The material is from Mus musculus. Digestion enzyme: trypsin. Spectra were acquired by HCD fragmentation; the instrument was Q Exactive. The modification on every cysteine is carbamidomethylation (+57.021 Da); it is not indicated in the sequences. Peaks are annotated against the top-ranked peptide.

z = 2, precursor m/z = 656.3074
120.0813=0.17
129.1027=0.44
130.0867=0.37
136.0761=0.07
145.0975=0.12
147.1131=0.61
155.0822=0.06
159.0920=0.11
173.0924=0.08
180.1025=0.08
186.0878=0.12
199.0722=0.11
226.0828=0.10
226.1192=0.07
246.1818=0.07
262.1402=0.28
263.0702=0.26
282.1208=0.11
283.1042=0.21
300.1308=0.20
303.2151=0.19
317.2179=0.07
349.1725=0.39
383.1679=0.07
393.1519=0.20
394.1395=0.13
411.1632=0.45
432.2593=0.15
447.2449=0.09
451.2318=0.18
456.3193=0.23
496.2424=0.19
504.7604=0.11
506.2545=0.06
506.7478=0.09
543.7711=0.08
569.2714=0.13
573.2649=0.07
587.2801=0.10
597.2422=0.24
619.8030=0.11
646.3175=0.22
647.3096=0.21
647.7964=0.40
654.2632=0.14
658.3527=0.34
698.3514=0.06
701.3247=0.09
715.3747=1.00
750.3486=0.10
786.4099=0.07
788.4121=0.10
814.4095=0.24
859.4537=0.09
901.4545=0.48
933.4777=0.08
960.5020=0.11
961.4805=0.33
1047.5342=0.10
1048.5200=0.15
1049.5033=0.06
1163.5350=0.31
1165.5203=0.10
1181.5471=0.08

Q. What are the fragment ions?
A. y1-H2O = 129.1027 | y1-NH3 = 130.0867 | y1 = 147.1131 | int(GP) = 155.0822 | W immonium = 159.0920 | int(GQ) = 186.0878 | b2 = 226.0828 | b3 = 283.1042 | int(NGQ) = 300.1308 | y2 = 303.2151 | a4 = 383.1679 | b4-H2O = 393.1519 | b4-NH3 = 394.1395 | b4 = 411.1632 | y3 = 432.2593 | y7++ = 451.2318 | y8-H2O++ = 506.2545 | y8-NH3++ = 506.7478 | y9++ = 543.7711 | b5 = 597.2422 | prec-H2O++ = 647.3096 | prec-NH3++ = 647.7964 | b6 = 654.2632 | y5 = 658.3527 | y6-NH3 = 698.3514 | y6 = 715.3747 | y7 = 901.4545

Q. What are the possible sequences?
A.
#1 (-17.03)-QNGQWGPEERK	confident